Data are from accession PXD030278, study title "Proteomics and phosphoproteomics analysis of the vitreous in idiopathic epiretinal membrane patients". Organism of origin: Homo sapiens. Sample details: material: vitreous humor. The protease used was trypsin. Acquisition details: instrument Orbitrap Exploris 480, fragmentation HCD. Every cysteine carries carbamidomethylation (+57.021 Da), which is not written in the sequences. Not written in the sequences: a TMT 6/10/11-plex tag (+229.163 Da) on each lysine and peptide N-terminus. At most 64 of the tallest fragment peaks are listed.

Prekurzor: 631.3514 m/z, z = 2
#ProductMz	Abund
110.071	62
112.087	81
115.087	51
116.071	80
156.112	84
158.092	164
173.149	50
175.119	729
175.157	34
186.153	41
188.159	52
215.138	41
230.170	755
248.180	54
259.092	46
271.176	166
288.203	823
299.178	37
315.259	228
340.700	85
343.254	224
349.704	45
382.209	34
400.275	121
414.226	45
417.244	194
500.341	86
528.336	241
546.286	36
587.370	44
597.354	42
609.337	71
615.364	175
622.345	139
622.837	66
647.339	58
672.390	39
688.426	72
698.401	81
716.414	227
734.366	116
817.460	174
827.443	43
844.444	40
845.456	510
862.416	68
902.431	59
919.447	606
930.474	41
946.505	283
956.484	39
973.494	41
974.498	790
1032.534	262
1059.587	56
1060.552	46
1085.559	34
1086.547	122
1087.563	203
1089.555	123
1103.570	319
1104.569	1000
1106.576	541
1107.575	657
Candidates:
* LGQSTEELR (99%)
Modified residues: only the fixed ones
Formula: C50[13C]4H93N14[15N]O19
Share of listed intensity explained: 62%
Bonds covered: 8 of 8
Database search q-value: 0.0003
Source protein: Apolipoprotein E (APOE, P02649)
Species: Homo sapiens
Neutral mass: 1260.688 Da
Order not shown by the fragments: none
Peak identities:
112.087: R-NH3 immonium
158.092: y1-NH3
175.119: y1
230.170: cleaved tag
259.092: internal EE
271.176: y2-NH3
288.203: y2
315.259: a1
343.254: b1
400.275: b2
417.244: y3
500.341: a3
528.336: b3
546.286: y4
587.370: a4
597.354: b4-H2O
615.364: b4
622.345: parent-H2O^2+
622.837: parent-NH3^2+
647.339: y5
698.401: b5-H2O
716.414: b5
734.366: y6
817.460: a6
827.443: b6-H2O
845.456: b6
862.416: y7
919.447: y8
946.505: a7
956.484: b7-H2O
974.498: b7